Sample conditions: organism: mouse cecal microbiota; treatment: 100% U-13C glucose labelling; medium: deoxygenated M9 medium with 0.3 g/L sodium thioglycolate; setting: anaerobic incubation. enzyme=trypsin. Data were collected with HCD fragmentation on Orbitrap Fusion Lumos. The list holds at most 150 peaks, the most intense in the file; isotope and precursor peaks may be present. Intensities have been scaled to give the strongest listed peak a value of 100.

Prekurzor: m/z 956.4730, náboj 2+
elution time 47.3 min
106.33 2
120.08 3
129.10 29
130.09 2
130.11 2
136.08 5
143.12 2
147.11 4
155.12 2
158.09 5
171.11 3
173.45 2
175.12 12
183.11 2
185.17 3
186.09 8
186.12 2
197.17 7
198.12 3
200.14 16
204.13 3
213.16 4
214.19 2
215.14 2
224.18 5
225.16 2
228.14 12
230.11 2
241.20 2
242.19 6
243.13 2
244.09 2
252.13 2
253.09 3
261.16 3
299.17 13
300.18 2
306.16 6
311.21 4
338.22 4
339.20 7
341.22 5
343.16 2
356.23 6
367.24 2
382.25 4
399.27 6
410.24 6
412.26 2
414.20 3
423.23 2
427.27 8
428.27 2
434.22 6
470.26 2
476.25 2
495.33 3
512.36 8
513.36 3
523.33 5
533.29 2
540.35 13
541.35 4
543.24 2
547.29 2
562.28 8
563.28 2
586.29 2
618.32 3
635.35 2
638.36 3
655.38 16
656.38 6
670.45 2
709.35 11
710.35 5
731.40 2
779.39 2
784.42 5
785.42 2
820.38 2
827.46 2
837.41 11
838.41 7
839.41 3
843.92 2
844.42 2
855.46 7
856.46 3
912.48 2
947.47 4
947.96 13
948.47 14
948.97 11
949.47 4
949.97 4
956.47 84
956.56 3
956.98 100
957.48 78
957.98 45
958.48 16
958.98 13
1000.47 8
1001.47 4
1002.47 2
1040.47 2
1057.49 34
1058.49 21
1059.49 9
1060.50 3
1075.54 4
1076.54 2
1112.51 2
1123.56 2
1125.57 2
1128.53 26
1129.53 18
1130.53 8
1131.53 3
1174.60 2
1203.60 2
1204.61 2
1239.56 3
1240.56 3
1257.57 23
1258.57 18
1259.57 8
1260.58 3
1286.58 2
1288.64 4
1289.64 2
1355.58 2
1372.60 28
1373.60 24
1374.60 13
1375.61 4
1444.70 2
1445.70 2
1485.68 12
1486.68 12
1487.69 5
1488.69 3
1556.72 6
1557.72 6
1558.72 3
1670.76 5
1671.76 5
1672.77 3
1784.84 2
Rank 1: KLNALDEAGYQFQQMR 99%
Modifications: none | Elemental formula: C83H130N24O26S | Precursor error: +0.3 ppm | Bond coverage: 14 of 15 | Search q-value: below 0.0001 | Neutral mass: 1910.931 Da
What each peak is: 175.12 [y1]; 306.16 [y2]; 434.22 [y3]; 562.28 [y4]; 709.35 [y5]; 837.41 [y6]; 1000.47 [y7]; 1057.49 [y8]; 1128.53 [y9]; 1257.57 [y10]; 1372.60 [y11]; 1485.68 [y12]; 1556.72 [y13]; 1670.76 [y14]; 242.19 [b2]; 356.23 [b3]; 427.27 [b4]; 540.35 [b5]; 655.38 [b6]; 784.42 [b7]; 855.46 [b8]; 912.48 [b9]; 1075.54 [b10]; 1203.60 [b11]; 158.09 [y1-NH3]; 820.38 [y6-NH3]; 1040.47 [y8-NH3]; 1239.56 [y10-H2O]; 1355.58 [y11-NH3]; 224.18 [b2-H2O]; 225.16 [b2-NH3]; 338.22 [b3-H2O]; 339.20 [b3-NH3]; 410.24 [b4-NH3]; 523.33 [b5-NH3]; 638.36 [b6-NH3]; 214.19 [a2]; 399.27 [a4]; 512.36 [a5]; 827.46 [a8]; 947.47 [precursor-H2O^2]; 947.96 [precursor-NH3^2]; 956.47 [precursor^2]; 186.09 [int(NA)]; 200.14 [int(LN-CO)]; 228.14 [int(LN)]; 299.17 [int(LNA)]; 412.26 [int(LNAL)]; 414.20 [int(NALD)]; 120.08 [Imm-F]; 136.08 [Imm-Y]; 300.18 [int(LNA)+i]; 428.27 [b4+i]; 513.36 [a5+i]; 541.35 [b5+i]; 563.28 [y4+i]; 656.38 [b6+i]; 710.35 [y5+i]; 785.42 [b7+i]; 838.41 [y6+i]; 839.41 [y6+2i]; 856.46 [b8+i]; 948.47 [precursor-NH3^2+i]; 948.97 [precursor-NH3^2+2i]; 949.47 [precursor-NH3^2+3i]; 956.98 [precursor^2+i]; 957.48 [precursor^2+2i]; 957.98 [precursor^2+3i]; 1001.47 [y7+i]; 1002.47 [y7+2i]; 1058.49 [y8+i]; 1059.49 [y8+2i]; 1060.50 [y8+3i]; 1076.54 [b10+i]; 1129.53 [y9+i]; 1130.53 [y9+2i]; 1131.53 [y9+3i]; 1204.61 [b11+i]; 1240.56 [y10-H2O+i]; 1258.57 [y10+i]; 1259.57 [y10+2i]; 1260.58 [y10+3i]; 1373.60 [y11+i]; 1374.60 [y11+2i]; 1375.61 [y11+3i]; 1486.68 [y12+i]; 1487.69 [y12+2i]; 1488.69 [y12+3i]; 1557.72 [y13+i]; 1558.72 [y13+2i]; 1671.76 [y14+i]; 1672.77 [y14+2i]